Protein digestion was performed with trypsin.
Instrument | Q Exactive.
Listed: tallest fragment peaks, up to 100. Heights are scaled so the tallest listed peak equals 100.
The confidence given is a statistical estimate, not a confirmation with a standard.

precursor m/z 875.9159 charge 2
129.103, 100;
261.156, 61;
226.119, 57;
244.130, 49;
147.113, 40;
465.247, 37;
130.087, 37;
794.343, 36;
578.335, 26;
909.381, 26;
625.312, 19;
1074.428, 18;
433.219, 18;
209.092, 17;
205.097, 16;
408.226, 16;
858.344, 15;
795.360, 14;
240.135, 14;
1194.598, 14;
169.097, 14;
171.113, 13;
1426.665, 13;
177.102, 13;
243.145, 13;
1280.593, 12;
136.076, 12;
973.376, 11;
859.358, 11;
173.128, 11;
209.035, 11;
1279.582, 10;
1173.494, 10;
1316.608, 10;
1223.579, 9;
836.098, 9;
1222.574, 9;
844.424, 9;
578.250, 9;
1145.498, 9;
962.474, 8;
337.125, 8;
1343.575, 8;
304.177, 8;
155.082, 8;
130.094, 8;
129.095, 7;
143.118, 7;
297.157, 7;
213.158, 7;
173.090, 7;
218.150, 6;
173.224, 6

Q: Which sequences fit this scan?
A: RFEM[Oxidation]YN[Deamidated]DTVLGFNK (very strong)

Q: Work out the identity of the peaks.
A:
y1-H2O: 129.103
y2: 261.156
y2-NH3: 244.130
y1: 147.113
y4: 465.247
y1-NH3: 130.087
b13-NH3++: 794.343
y5: 578.335
b7-CH4SO: 909.381
b8: 1074.428
b3: 433.219
GF internal: 205.097
y3: 408.226
b6: 858.344
LG internal: 171.113
b12-CH4SO: 1426.665
GF-CO internal: 177.102
y2-H2O: 243.145
Y immonium: 136.076
b7: 973.376
b9: 1173.494
b10-CH4SO isotope: 1223.579
b10-CH4SO: 1222.574
b9-H2O++: 578.250
a9: 1145.498
b11: 1343.575
b2: 304.177
LG-CO internal: 143.118
VL internal: 213.158

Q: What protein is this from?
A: Putative Nitrite oxidoreductase, beta subunit (NITMOv2_4027, A0A0K2GHK9), residues 391 to 404 (not unique: other genes encoding it, 4).

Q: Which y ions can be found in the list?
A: y1, y2, y3, y4 and y5.

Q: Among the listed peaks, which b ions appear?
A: b2, b3, b6, b7, b8, b9 and b11.

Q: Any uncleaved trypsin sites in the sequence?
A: Count: 1. Location: after R1.